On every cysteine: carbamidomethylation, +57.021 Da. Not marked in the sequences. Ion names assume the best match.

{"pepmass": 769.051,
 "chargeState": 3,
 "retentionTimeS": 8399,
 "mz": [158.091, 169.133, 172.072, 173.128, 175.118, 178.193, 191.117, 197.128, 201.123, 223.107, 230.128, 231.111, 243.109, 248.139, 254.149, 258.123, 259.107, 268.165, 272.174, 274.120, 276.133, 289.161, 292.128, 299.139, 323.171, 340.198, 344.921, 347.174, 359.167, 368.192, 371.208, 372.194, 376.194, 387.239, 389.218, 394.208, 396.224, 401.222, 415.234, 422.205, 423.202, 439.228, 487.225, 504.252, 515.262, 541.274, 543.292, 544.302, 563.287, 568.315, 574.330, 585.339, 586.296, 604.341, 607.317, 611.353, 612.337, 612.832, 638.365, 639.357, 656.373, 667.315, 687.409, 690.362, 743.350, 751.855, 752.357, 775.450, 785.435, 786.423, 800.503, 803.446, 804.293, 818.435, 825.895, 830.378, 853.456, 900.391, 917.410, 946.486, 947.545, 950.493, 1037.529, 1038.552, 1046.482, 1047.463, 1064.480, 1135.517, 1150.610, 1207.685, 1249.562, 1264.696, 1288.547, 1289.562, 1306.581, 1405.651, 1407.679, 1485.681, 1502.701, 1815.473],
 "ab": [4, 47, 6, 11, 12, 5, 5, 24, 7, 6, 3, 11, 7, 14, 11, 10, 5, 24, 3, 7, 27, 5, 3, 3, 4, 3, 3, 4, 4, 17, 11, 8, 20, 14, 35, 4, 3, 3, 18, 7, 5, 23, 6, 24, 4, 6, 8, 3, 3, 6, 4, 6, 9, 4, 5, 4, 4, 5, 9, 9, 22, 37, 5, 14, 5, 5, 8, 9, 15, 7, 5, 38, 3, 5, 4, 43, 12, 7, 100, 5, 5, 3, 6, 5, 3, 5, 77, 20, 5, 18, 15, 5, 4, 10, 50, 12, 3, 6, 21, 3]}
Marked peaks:
y_1	175.118
y_2	289.161
y_3	376.194
y_4	504.252
y_5	667.315
y_6	830.378
y_7	917.410
y_8	1064.480
y_9	1135.517
y_10	1249.562
y_11	1306.581
y_12	1405.651
y_13	1502.701
y_13++	751.855
b_2	276.133
b_3	389.218
b_5	585.339
b_6	656.373
b_7	803.446
y_1-NH3	158.091
y_3-NH3	359.167
y_4-NH3	487.225
y_7-NH3	900.391
y_11-NH3	1289.562
y_13-NH3	1485.681
b_2-H2O	258.123
b_2-NH3	259.107
b_3-H2O	371.208
b_3-NH3	372.194
b_5-NH3	568.315
b_6-H2O	638.365
b_7-H2O	785.435
b_7-NH3	786.423
a_2	248.139
a_7	775.450
int PV-CO	169.133
int GN	172.072
int PV	197.128
int GNA	243.109
int PVG	254.149
int PVA	268.165
int YQ	292.128
int PVGN	368.192
int PVAF	415.234
int PVGNA	439.228
int PVGNAF	586.296
int PVAFPV	611.353
y_13++ iso1	752.357
Candidates, best first:
* QFLPVAFPVGNAFSYYQSNR (0.99)
Formula: C109H153N27O29
Explained intensity: 76%
Protein match: Endoplasmic reticulum transmembrane helix translocase (ATP13A1, Q9HD20)
Protein positions: 188-207
Taxon: Homo sapiens
Probably mixed in: SLMPYFLLTQAVR, charge 2, m/z 769.92; its peaks: b_2 201.123, y_5 574.330, y_6 687.409, y_7 800.503, y_10 1207.685

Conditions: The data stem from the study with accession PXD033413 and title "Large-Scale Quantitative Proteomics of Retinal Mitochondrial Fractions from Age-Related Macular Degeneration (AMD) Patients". The sample under study is from Homo sapiens. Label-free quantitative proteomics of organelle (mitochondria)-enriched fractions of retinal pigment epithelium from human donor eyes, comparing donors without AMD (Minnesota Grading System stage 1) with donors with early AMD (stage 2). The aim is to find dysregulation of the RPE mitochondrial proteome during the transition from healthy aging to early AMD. Experimental condition: material: retinal pigment epithelium, organelle-enriched fraction; clinical group: early AMD (Minnesota Grading System stage 2). For digestion, trypsin was used. Run on Orbitrap Fusion Lumos.